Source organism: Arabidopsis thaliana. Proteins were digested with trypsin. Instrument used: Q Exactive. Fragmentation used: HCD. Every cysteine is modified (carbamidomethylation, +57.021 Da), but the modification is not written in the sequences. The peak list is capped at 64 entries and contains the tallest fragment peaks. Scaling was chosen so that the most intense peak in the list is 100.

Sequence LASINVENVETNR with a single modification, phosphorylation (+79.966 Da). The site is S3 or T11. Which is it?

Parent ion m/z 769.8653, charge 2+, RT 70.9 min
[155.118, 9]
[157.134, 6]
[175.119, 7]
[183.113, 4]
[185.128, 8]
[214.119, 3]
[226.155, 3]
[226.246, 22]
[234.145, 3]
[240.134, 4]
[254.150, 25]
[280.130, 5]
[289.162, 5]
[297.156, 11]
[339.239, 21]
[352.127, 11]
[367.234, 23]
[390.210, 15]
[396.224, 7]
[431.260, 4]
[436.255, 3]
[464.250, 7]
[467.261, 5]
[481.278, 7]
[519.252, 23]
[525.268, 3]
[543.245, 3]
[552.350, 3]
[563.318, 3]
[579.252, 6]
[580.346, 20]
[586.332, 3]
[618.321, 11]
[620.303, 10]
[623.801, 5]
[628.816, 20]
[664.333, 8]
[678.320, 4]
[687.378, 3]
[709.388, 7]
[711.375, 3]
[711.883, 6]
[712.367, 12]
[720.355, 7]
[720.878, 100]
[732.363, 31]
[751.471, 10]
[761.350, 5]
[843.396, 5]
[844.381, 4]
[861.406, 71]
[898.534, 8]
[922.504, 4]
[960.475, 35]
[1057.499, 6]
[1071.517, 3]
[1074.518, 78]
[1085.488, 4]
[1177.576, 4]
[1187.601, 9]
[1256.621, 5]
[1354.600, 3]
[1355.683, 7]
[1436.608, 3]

S3 bears the modification, and the peptide is LAS[Phospho]INVENVETNR. The fragment evidence, y7 at 861.406, y8 at 960.475 and y9 at 1074.518, agrees with S3 but not with T11.

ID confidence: very strong
Labelled peaks: y1 (175.119), y2 (289.162), y3 (390.210), y4 (519.252), y5 (618.321), y6 (732.363), y7 (861.406), y8 (960.475), y9 (1074.518), y10 (1187.601), y11 (1354.600), b2 (185.128), b3 (352.127), b5 (579.252), b6 (678.320), y7-H2O (843.396), y7-NH3 (844.381), y9-NH3 (1057.499), y11-H3PO4 (1256.621), y11-H3PO4²⁺ (628.816), y12-H3PO4²⁺ (664.333), b3-H3PO4 (254.150), b4-H3PO4 (367.234), b5-H3PO4 (481.278), b6-H3PO4 (580.346), b7-H3PO4 (709.388), b9-H3PO4 (922.504), a2 (157.134), precursor-H3PO4²⁺ (720.878), precursor-NH3²⁺ (761.350), int(NV) (214.119)